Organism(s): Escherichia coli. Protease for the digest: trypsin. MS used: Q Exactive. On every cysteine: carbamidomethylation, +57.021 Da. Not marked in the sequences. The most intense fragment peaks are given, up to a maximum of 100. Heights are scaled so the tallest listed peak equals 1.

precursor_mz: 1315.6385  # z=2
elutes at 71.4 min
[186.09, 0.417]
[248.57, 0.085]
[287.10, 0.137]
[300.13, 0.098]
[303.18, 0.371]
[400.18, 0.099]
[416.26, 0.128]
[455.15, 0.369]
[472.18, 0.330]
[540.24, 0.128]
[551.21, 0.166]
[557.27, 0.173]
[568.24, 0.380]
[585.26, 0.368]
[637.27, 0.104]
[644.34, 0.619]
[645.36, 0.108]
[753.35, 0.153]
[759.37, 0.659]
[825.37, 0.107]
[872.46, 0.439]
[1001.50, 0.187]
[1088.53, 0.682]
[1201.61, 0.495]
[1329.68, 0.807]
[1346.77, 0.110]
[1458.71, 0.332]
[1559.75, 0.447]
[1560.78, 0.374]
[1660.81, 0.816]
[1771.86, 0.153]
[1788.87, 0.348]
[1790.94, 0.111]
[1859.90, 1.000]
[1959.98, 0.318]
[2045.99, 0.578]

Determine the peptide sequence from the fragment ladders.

The precursor m/z of 1315.6385 at charge 2+ translates to a neutral mass of 2629.262 Da.

The y ladder begins at 19.018 (water plus a proton) and is read from the C-terminus:
y2 303.18: +284.16 = maybe Q + R; order not shown
y3 416.26: +113.08 = L/I
y5 644.34: +228.08 = maybe M + P, or N + N; order not shown
y6 759.37: +115.03 = maybe D
y7 872.46: +113.09 = L/I
y8 1001.50: +129.04 = E
y9 1088.53: +87.03 = S
y10 1201.61: +113.08 = L/I
y(n) 1329.68: +128.07 = maybe Q, or A + G; order not shown
y(n) 1458.71: +129.03 = E
y(n) 1559.75: +101.04 = T
y(n) 1660.81: +101.06 = T
y(n) 1788.87: +128.06 = Q
y(n) 1859.90: +71.03 = A
y(n) 2045.99: +186.09 = maybe W, or S + V; order not shown
Intact peptide (MH+) less the final y ion: 584.28 = a gap, left open

From a start of one proton (1.007), the b ions read from the N-terminal end:
b2 186.09: +185.08 = maybe A + N, or G + Q; order not shown
b3 300.13: +114.04 = N
b5 472.18: +172.05 = maybe D + G; order not shown
b6 585.26: +113.08 = L/I

Combined: (185.08 Da)N(172.05 Da)L(186.09 Da)AQTTE(128.07 Da)LSEL(115.03 Da)(228.08 Da)L(284.16 Da). These steps give only the mass of each gap. Leu and Ile weigh the same, so both are written L.

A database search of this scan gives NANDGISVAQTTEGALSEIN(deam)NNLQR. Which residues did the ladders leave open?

NA weighs 185.080, for the gap of 185.08.
DG weighs 172.048, for the gap of 172.05.
SV weighs 186.100, for the gap of 186.09.
GA weighs 128.059, for the gap of 128.07.
N(deam) weighs 115.027, for the gap of 115.03.
NN weighs 228.086, for the gap of 228.08.
QR weighs 284.160, for the gap of 284.16.
Peptide mass: 2629.258 Da (calculated).

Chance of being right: 90%
Peak identities: 186.09: b_2, 287.10: NDG internal, 300.13: b_3, 303.18: y_2, 400.18: NDGI internal, 416.26: y_3, 455.15: b_5-NH3, 472.18: b_5, 557.27: a_6, 568.24: b_6-NH3, 585.26: b_6, 644.34: y_5, 753.35: b_8-H2O, 759.37: y_6, 825.37: b_9-NH3, 872.46: y_7, 1001.50: y_8, 1088.53: y_9, 1201.61: y_10, 1329.68: y_12, 1458.71: y_13, 1559.75: y_14, 1660.81: y_15, 1771.86: y_16-NH3, 1788.87: y_16, 1859.90: y_17, 2045.99: y_19